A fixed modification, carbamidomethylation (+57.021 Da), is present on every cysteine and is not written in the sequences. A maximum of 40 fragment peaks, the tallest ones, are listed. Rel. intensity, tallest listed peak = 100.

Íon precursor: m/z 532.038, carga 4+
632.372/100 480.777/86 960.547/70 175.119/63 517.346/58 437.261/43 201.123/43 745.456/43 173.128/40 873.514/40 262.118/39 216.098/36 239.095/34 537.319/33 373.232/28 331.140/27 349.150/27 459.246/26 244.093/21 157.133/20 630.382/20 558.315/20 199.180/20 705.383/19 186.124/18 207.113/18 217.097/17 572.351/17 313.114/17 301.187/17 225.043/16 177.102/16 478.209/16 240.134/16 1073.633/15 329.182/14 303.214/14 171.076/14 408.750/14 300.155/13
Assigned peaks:
  175.12 y(1)
  303.21 y(2)
  517.35 y(4)
  632.37 y(5)
  745.46 y(6)
  373.23 y(6)^2
  408.75 y(7)^2
  873.51 y(8)
  437.26 y(8)^2
  960.55 y(9)
  480.78 y(9)^2
  1073.63 y(10)
  537.32 y(10)^2
  262.12 b(2)
  349.15 b(3)
  331.14 b(3)-H2O
  478.21 b(4)-H2O
  173.13 internal-SL-CO
  201.12 internal-SL
  216.10 internal-SGA
  244.09 internal-NE
  300.16 internal-AID
  329.18 internal-LSGA
Best hit: FNSFINESLLSGAIDTLKR (99%)
Theoretical neutral mass: 2124.1215 Da
Intensity explained: 73%
Backbone bonds with an ion: 11 of 18
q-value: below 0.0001
Protein match: 6,7-dimethyl-8-ribityllumazine synthase (ribH, B6EI99)
Taxon: Aliivibrio salmonicida
Measured neutral mass: 2124.123 Da

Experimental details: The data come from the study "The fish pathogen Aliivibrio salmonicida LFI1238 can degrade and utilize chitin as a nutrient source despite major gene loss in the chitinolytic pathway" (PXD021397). Source species: Aliivibrio salmonicida LFI1238. The study tests whether the fish pathogen Aliivibrio salmonicida LFI1238 can degrade and use chitin despite gene decay in its chitinolytic pathway. Proteomics was done on cultures grown on beta-chitin as the sole carbon source, split into supernatant, cell pellet and substrate-bound fractions, to detect the chitinase and lytic polysaccharide monooxygenases. Conditions of this sample: strain: LFI1238; medium: minimal medium with 1% beta-chitin as sole carbon source; time: mid-exponential phase. The enzyme used for digestion was trypsin. Instrument = Q Exactive; fragmentation = HCD.